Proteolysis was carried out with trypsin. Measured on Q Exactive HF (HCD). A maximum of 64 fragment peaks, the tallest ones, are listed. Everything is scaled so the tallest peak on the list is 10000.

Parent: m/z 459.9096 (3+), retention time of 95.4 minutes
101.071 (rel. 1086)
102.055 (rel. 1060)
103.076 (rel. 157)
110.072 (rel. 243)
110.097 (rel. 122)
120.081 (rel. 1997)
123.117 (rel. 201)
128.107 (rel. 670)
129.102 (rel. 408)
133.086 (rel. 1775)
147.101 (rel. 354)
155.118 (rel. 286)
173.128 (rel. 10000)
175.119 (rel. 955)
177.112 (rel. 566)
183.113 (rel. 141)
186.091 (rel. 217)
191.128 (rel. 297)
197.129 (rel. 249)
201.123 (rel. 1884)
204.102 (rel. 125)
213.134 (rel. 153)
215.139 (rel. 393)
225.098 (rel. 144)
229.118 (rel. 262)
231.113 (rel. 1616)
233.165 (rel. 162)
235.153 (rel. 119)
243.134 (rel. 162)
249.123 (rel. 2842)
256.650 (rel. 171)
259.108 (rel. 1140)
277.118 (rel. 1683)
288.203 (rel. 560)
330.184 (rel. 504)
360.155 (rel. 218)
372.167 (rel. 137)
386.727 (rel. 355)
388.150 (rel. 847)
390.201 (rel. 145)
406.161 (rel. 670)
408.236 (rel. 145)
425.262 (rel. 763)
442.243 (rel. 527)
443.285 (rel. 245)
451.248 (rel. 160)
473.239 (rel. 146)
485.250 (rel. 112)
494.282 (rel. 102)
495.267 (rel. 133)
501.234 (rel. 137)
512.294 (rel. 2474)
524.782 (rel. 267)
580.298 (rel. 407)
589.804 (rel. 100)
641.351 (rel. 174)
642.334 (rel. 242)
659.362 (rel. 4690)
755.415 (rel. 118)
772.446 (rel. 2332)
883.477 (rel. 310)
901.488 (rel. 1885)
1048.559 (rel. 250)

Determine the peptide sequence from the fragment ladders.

Precursor neutral mass is 1376.707 Da (m/z 459.9096, charge state 3+).

y ladder, read from the C-terminal end, beginning with water plus a proton (19.018):
y1 175.119: +156.101 = R
y2 288.203: +113.084 = L/I
y3 425.262: +137.059 = H
y4 512.294: +87.032 = S
y5 659.362: +147.068 = F
y6 772.446: +113.084 = L/I
y7 901.488: +129.042 = E
y8 1048.559: +147.071 = F
The last y ion falls 329.16 short of MH+, which corresponds to a stretch of undetermined residues

Partial sequence: <gap 329.16>FELFSHLR. Each L may be isoleucine.

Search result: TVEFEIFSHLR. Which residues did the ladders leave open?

- TVE: calculated 329.159, observed 329.16
Its calculated mass is 1376.709 Da, and the precursor gives 1376.707.

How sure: 0.99
Labelled peaks: a2 = 173.128 | y5 = 659.362 | int EF-CO = 249.123 | y4 = 512.294 | y6 = 772.446 | imm F = 120.081 | y7 = 901.488 | b2 = 201.123 | int EF = 277.118 | int EF-H2O = 259.108 | imm E = 102.055 | y1 = 175.119 | int EFE-H2O = 388.150 | y3 = 425.262 | int EFE = 406.161 | y2 = 288.203 | y7-H2O++ = 442.243 | y5++ = 330.184 | y9-H2O++ = 580.298 | int EI-CO = 215.139 | y6++ = 386.727 | y7-H2O = 883.477 | y8++ = 524.782 | int VE = 229.118 | y8 = 1048.559 | imm H = 110.072 | y5-NH3 = 642.334 | y5-H2O = 641.351 | y4++ = 256.650 | int EI = 243.134 | y7++ = 451.248 | y3++ = 213.134 | int FEI = 390.201 | y3-NH3 = 408.236 | int SH = 225.098 | b2-H2O = 183.113 | int FSH = 372.167 | y4-NH3 = 495.267 | y6-NH3 = 755.415 | int IFSH = 485.250 | y4-H2O = 494.282